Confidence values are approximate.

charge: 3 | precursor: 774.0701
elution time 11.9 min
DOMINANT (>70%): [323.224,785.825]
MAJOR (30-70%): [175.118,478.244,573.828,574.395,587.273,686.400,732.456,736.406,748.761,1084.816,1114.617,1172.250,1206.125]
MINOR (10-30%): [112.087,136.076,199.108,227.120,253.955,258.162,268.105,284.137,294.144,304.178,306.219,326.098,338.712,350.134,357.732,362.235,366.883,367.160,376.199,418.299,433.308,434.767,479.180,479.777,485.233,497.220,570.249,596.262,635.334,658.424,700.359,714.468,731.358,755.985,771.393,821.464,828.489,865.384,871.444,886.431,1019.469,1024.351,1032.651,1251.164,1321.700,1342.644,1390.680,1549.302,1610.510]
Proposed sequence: (tmtpro)-GVLTGPEYEALDALPDAER
ID confidence: very high, 99%
Monoisotopic mass: 2319.1919 Da
Share of listed intensity explained: 23%
Organism: Homo sapiens
Residues whose order the peaks leave open: V2-L3, T4-G5, P6-A10, P15-E18
Matched peaks: 112.087 immonium R-17; 136.076 immonium Y; 175.118 y1; 294.144 y5^2; 362.235 b1; 433.308 a2; 570.249 y5-17; 574.395 b3; 587.273 y5; 700.359 y6; 732.456 b5; 771.393 y7; 865.384 y16-17^2; 886.431 y8; 1321.700 b10

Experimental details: Derived from Homo sapiens. Sample conditions: run type: fraction series; material: spinal cord tissue; extract: high-pH reversed-phase peptide fraction; fraction: 49. Enzymatic digestion was performed using trypsin. Mass spectrometer: Orbitrap Astral. Fragmentation method: HCD.